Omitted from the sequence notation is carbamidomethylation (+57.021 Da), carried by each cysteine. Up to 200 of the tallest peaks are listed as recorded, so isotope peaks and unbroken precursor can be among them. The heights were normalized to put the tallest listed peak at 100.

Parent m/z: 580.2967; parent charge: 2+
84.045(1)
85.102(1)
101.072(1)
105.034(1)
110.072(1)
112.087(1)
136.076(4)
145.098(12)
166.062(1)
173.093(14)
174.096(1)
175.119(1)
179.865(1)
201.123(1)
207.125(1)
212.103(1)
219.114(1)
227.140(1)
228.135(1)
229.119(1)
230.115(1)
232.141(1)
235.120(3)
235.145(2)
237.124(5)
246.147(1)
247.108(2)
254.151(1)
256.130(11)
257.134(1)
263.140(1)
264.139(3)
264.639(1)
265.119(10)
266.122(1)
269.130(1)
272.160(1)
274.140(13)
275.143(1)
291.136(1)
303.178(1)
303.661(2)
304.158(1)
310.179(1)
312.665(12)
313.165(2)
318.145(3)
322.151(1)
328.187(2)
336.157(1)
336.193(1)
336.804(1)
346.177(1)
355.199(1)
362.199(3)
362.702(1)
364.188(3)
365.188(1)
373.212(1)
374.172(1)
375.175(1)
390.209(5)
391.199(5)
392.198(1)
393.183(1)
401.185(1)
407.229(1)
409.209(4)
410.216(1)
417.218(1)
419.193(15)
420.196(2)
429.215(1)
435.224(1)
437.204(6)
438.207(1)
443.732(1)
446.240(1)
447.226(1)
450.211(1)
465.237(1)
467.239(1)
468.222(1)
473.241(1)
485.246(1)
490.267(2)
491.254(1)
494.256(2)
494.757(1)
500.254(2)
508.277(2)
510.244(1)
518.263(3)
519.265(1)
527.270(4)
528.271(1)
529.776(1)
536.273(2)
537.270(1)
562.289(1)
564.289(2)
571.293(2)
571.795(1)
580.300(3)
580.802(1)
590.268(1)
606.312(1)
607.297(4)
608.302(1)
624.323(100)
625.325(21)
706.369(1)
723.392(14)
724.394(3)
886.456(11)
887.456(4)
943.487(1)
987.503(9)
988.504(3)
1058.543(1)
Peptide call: TATYVPHSAGR
ID confidence: firm, 99%
Molecular formula: C50H78N16O16 | Calculated mass: 1158.5782 Da | Precursor mass error: +0.6 ppm | Intensity explained: 91% | Bonds covered: 10 of 10 | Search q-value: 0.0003 | Neutral mass: 1158.579 Da
Fragment ions: 175.119 y1, 232.141 y2, 303.178 y3, 390.209 y4, 527.270 y5, 264.139 y5++, 624.323 y6, 312.665 y6++, 723.392 y7, 362.199 y7++, 886.456 y8, 443.732 y8++, 987.503 y9, 494.256 y9++, 1058.543 y10, 529.776 y10++, 173.093 b2, 274.140 b3, 437.204 b4, 536.273 b5, 429.215 b8++, 510.244 y5-NH3, 606.312 y6-H2O, 607.297 y6-NH3, 303.661 y6-H2O++, 706.369 y7-NH3, 485.246 y9-H2O++, 256.130 b3-H2O, 419.193 b4-H2O, 518.263 b5-H2O, 145.098 a2, 246.147 a3, 409.209 a4, 508.277 a5, 571.293 prec-H2O++, 580.300 prec++, 207.125 internal-PH-CO, 235.120 internal-PH, 235.145 internal-YV-CO, 237.124 internal-TY-CO, 247.108 internal-TY-H2O, 263.140 internal-YV, 265.119 internal-TY, 318.145 internal-ATY-H2O, 322.151 internal-PHS, 336.157 internal-ATY, 346.177 internal-TYV-H2O, 364.188 internal-TYV, 435.224 internal-ATYV, 450.211 internal-PHSAG, 110.072 immonium H, 112.087 immonium R-NH3, 136.076 immonium Y, 174.096 b2 iso1, 257.134 b3-H2O iso1, 264.639 y5++ iso1, 266.122 internal-TY iso1, 275.143 b3 iso1, 313.165 y6++ iso1, 362.702 y7++ iso1, 365.188 internal-TYV iso1, 410.216 a4 iso1, 420.196 b4-H2O iso1, 438.207 b4 iso1, 494.757 y9++ iso1, 519.265 b5-H2O iso1, 528.271 y5 iso1, 571.795 prec-H2O++ iso1, 580.802 prec++ iso1, 608.302 y6-NH3 iso1, 625.325 y6 iso1, 724.394 y7 iso1, 887.456 y8 iso1, 988.504 y9 iso1

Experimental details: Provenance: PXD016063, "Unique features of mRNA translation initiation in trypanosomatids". Species listed for the study: Leishmania tarentolae and Trypanosoma cruzi strain CL Brener. The study determines the cryo-EM structure of the 43S pre-initiation complex from Trypanosoma cruzi and compares features with mammals. Mass spectrometry identified the protein composition of purified initiation complexes, including a kinetoplastid-specific DDX60-like helicase. Proteins precipitated with ammonium acetate in methanol, trypsin digested, analysed by nanoLC-MS/MS on a Q Exactive Plus with EASY-nLC 1000. Proteolysis was carried out with trypsin.